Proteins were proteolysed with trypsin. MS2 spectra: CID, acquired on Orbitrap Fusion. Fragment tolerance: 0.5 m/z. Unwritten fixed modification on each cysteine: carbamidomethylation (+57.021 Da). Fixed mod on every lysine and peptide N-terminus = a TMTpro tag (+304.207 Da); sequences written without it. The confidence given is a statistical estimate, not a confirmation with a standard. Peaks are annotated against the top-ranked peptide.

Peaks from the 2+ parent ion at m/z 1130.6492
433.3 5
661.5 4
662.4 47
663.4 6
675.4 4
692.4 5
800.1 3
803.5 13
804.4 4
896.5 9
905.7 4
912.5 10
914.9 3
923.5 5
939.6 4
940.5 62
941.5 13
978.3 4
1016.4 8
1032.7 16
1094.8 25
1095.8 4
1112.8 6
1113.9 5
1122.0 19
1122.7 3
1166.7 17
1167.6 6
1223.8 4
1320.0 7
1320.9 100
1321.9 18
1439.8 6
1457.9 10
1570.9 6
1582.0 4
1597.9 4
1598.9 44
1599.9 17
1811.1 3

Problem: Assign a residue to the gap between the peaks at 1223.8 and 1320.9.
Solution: Gap 97.1: proline (P), residue mass 97.1.

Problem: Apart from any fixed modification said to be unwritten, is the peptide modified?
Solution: None.

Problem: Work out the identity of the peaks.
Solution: [(1320.9, "y7"), (940.5, "b5"), (662.4, "y4"), (1598.9, "b8"), (1094.8, "y5"), (1122.0, "parent-H2O^2"), (1321.9, "y7 M+1"), (1166.7, "b7"), (1599.9, "b8 M+1"), (941.5, "b5 M+1"), (803.5, "b4"), (1457.9, "y8"), (912.5, "a5"), (896.5, "b11-H2O^2"), (663.4, "y4 M+1"), (1439.8, "y8-H2O"), (1570.9, "a8"), (1167.6, "b7 M+1"), (433.3, "b1"), (923.5, "b5-NH3"), (1582.0, "b8-NH3"), (804.4, "b4 M+1"), (1223.8, "y6"), (675.4, "b3"), (1095.8, "y5 M+1"), (1811.1, "y11-NH3"), (800.1, "b8^2")]

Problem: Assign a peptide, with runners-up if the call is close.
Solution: QQNQHPEKPGGK
Reliability: 99%
Alternatives: none close

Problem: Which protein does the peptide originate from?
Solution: Pericentriolar material 1 protein (PCM1, Q15154), residues 1085 to 1096.

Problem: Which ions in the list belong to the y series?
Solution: y4, y5, y6, y7 and y8.

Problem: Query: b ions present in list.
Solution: b1, b3, b4, b5, b7 and b8.